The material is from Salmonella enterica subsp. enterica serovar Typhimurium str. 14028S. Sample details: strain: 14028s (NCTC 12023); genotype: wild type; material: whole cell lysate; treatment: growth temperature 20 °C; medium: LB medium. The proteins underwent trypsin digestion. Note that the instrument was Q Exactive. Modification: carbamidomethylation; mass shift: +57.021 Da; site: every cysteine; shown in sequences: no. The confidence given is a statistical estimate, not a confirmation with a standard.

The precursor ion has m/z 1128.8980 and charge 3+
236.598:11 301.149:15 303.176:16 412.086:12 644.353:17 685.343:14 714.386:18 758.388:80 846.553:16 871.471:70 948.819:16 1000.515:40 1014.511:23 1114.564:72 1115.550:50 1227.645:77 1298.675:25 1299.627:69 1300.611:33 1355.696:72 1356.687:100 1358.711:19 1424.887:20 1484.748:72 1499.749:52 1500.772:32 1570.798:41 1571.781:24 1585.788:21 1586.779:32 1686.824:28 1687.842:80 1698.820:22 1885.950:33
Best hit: GLTQASRNAN[Deamidated]DGISIAQTTEGALNEINNNLQR, probability 0.55; else GLTQASRN[Deamidated]ANDGISIAQTTEGALNEINNNLQR, probability 0.35
The peaks do not settle the modification site.
Measured neutral mass: 3383.672 Da
Annotation, assuming the first: y6 at 758.388, y10 at 1227.645, y9 at 1114.564, y13 at 1484.748, y12 at 1355.696, y7 at 871.471, b13 at 1299.627, b15 at 1499.749, b16 at 1570.798, y8 at 1000.515, y17 at 1885.950, y14 isotope at 1586.779, y15 at 1686.824, y11 at 1298.675, b10 at 1014.511, b17 at 1698.820, y14 at 1585.788, b7 at 714.386, y5 at 644.353, y2 at 303.176, internal TQA at 301.149